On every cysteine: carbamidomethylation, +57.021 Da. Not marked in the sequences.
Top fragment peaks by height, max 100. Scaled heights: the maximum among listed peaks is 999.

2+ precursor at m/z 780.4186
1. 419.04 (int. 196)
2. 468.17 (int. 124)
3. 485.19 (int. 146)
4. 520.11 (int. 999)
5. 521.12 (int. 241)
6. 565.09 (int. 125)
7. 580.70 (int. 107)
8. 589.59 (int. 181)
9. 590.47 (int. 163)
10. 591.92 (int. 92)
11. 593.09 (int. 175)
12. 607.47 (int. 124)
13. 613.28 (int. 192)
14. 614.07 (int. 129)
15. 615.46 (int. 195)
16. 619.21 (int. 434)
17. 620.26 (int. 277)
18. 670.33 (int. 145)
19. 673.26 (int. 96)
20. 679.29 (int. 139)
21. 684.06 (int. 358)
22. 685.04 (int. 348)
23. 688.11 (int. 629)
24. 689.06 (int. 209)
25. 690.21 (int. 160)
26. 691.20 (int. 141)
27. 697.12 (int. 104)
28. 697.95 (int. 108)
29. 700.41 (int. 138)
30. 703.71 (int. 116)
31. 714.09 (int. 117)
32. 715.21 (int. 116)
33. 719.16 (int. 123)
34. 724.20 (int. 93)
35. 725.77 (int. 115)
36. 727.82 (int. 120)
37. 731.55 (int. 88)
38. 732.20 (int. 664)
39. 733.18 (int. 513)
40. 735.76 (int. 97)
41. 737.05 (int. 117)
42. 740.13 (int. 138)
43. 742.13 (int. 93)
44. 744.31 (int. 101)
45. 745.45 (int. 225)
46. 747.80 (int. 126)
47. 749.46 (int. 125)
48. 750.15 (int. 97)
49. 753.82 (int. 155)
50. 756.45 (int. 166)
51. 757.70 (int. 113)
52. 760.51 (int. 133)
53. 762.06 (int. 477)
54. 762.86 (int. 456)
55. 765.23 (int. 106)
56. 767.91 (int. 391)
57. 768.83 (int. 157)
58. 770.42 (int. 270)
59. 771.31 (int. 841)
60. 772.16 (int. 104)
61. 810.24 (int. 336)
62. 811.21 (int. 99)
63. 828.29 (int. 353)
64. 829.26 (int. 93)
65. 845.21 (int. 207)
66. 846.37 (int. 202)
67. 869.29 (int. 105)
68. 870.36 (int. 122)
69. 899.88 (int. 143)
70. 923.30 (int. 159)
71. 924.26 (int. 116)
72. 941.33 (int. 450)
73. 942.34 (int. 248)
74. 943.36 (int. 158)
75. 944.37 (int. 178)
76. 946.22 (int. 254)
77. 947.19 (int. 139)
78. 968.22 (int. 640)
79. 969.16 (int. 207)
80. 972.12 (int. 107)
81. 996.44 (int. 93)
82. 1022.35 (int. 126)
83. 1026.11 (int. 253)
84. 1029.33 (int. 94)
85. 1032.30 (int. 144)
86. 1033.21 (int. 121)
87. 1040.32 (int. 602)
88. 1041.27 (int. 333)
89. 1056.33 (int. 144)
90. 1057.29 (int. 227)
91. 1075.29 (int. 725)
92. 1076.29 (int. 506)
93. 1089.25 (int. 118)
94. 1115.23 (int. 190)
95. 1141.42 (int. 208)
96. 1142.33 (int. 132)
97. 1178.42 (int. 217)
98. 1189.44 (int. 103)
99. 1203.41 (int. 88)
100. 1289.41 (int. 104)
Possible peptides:
  AAQTLETLLVTEDR (confidence 99%)
Modifications: none; Formula: C66H114N18O25; Calculated mass: 1558.8203 Da; Backbone bonds with an ion: 8 of 13; Source protein: protein-disulfide reductase (KP509_32G016200, A0A8T2QR32); Neutral mass: 1558.823 Da; Order taken from the database: A1-Q3, T4-L5, E12-R14
Peak annotations: {"y3": 419.04, "y4": 520.11, "y5": 619.21, "y6": 732.20, "y7": 845.21, "y8": 946.22, "y9": 1075.29, "y11": 1289.41, "b5": 485.19, "b8": 828.29, "b9": 941.33, "b10": 1040.32, "b11": 1141.42, "b5-NH3": 468.17, "b7-H2O": 697.12, "b8-H2O": 810.24, "b9-H2O": 923.30, "b10-H2O": 1022.35, "parent-H2O^2": 771.31, "y4 iso1": 521.12, "b8 iso1": 829.26, "b9-H2O iso1": 924.26, "b9 iso1": 942.34, "y8 iso1": 947.19, "b10 iso1": 1041.27, "y9 iso1": 1076.29, "b11 iso1": 1142.33}

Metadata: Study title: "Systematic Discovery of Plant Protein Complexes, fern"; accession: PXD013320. Sample origin: Ceratopteris richardii. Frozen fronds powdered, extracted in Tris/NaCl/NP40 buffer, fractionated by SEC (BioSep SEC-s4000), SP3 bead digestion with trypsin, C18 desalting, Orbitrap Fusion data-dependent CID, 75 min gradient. Sample conditions: run type: fraction series; material: frond extract; extract: native extract, size exclusion chromatography. Proteolysis was carried out with trypsin. Measured on Orbitrap Fusion. The fragment scans are low resolution (about ±0.5 m/z).